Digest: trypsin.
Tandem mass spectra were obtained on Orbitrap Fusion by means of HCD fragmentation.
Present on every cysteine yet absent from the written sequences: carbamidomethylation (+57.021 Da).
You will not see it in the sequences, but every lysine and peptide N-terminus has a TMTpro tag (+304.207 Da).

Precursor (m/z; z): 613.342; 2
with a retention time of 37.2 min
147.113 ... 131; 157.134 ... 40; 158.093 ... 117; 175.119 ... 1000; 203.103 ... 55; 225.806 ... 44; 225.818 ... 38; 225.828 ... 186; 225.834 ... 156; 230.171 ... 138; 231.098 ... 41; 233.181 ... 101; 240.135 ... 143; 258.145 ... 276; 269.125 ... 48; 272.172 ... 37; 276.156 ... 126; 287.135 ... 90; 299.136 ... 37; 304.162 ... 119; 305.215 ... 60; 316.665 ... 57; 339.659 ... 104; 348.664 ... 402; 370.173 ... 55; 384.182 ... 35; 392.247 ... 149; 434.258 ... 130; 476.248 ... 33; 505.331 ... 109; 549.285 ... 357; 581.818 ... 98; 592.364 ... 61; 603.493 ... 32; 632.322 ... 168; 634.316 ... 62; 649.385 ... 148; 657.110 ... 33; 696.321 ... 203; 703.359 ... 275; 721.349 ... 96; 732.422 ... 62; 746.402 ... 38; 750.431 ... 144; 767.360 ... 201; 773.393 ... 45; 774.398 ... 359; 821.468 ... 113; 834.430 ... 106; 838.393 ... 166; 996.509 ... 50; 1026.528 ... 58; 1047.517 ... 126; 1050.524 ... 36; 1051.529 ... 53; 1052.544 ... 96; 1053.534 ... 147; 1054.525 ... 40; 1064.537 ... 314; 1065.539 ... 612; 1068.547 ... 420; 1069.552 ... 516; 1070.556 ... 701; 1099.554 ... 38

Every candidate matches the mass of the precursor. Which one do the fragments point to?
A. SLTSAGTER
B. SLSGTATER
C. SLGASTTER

SLSGTATER, option B.

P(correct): 0.99
Peaks accounted for: y1-NH3 158.093; y1 175.119; internal LSG-H2O 240.135; internal LSG 258.145; y2-NH3 287.135; y2 304.162; intact tag 305.215; b1 392.247; y4 476.248; b2 505.331; b3 592.364; y6 634.316; b4 649.385; y7 721.349; b5-H2O 732.422; b5 750.431; b6 821.468; y8 834.430